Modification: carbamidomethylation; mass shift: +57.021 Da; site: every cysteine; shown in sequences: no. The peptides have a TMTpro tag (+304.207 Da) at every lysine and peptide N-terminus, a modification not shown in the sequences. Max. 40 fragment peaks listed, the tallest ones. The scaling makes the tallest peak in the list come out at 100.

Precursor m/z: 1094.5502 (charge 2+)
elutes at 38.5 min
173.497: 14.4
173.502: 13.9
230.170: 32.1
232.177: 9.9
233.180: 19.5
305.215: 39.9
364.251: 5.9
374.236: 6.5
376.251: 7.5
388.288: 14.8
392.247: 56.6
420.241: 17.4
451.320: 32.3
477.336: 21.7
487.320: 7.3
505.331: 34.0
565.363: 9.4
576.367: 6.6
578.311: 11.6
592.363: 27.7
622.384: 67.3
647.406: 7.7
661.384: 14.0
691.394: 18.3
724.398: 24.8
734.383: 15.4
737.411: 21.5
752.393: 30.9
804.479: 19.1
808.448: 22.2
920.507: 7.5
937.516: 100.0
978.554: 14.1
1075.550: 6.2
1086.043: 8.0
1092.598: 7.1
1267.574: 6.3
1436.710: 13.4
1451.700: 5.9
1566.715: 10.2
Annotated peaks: [(451.32, "y1"), (565.36, "y2"), (622.38, "y3"), (737.41, "y4"), (808.45, "y5"), (978.55, "y7"), (1092.60, "y8"), (1436.71, "y11"), (392.25, "b1"), (505.33, "b2"), (592.36, "b3"), (752.39, "b4"), (1267.57, "b9"), (1451.70, "b11"), (1566.72, "b12"), (487.32, "b2-H2O"), (734.38, "b4-H2O"), (364.25, "a1"), (477.34, "a2"), (724.40, "a4"), (1086.04, "precursor-NH3(2+)"), (305.22, "intact tag")]
Proposed peptide: SISCPSCNGLADGNK - 0.99
Elemental formula: C77[13C]14H152N22[15N]4O31S2
Theoretical neutral mass: 2187.0909 Da
Precursor error: -2.3 ppm
Cleavages seen: 12 of 14
Residues whose order the peaks leave open: P5-C7

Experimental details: This one is from Rattus norvegicus. Proteins were cut into peptides with trypsin. Mass spectrometer Orbitrap Fusion, fragmentation HCD.